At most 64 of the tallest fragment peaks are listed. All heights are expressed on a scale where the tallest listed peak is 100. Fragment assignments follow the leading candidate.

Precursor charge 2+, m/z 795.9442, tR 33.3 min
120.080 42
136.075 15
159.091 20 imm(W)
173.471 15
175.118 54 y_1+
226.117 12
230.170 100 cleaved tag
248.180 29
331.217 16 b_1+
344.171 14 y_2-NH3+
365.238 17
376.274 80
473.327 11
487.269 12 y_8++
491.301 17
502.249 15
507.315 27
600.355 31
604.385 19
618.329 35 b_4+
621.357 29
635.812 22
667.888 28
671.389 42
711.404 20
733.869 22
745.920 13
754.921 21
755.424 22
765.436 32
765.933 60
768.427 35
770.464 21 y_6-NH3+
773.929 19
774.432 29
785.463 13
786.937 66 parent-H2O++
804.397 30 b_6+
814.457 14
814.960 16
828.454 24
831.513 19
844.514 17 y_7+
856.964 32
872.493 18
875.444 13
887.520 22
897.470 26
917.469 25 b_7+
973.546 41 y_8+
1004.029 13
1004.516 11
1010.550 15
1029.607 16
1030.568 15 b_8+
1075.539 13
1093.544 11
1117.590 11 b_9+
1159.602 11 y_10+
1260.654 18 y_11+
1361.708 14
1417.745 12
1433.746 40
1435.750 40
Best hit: [TMT6plex]-TTADEGLLSLWR, 0.90
Modified residues: a TMT 6/10/11-plex tag on the N-terminus; Elemental formula: C68[13C]4H116N17[15N]O22; Mass error: +7.7 ppm; Share of listed intensity explained: 31%; Bonds covered: 9 of 11; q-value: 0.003; Organism: Chaetomium thermophilum; Measured neutral mass: 1589.874 Da; Order not shown by the fragments: A3-D4, L10-W11

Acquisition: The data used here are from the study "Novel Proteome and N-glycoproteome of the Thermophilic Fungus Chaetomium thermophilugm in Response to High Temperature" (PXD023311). The sample was sourced from Thermochaetoides thermophila. Sample details: strain: CGMCC 3.17990; material: mycelium; medium: CCM medium; time: 3 days growth; temperature: 30, 50 and 55 °C mixed in one TMT set; fraction: 7. Peptides were produced with trypsin as the protease. MS/MS on Q Exactive Plus, fragmentation by HCD.